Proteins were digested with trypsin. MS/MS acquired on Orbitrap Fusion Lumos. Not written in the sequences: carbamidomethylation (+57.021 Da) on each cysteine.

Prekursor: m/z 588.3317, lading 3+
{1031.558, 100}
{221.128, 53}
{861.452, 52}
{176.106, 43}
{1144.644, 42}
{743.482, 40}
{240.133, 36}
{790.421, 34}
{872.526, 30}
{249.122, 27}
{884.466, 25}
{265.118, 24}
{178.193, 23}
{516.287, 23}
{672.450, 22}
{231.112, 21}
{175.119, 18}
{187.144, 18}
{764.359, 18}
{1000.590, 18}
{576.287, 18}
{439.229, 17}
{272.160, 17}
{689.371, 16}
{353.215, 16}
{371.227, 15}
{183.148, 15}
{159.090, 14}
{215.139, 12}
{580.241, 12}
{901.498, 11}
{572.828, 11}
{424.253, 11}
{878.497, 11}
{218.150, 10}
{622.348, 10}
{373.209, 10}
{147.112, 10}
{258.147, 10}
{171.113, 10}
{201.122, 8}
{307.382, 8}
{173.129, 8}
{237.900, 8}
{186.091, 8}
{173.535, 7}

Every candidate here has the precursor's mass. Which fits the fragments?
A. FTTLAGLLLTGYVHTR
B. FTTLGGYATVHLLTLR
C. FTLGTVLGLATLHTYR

C

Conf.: 99%
Fragment ions: 171.113 internal LG | 173.129 internal TV-CO | 175.119 y1 | 187.144 internal TL-CO | 201.122 internal TV | 215.139 internal TL | 221.128 a2 | 231.112 b2-H2O | 249.122 b2 | 265.118 internal TY | 272.160 internal TLG | 371.227 internal LGTV | 373.209 internal TLGT | 439.229 y3 | 516.287 y9++ | 572.828 y10++ | 576.287 y4 | 689.371 y5 | 790.421 y6 | 861.452 y7 | 1031.558 y9 | 1144.644 y10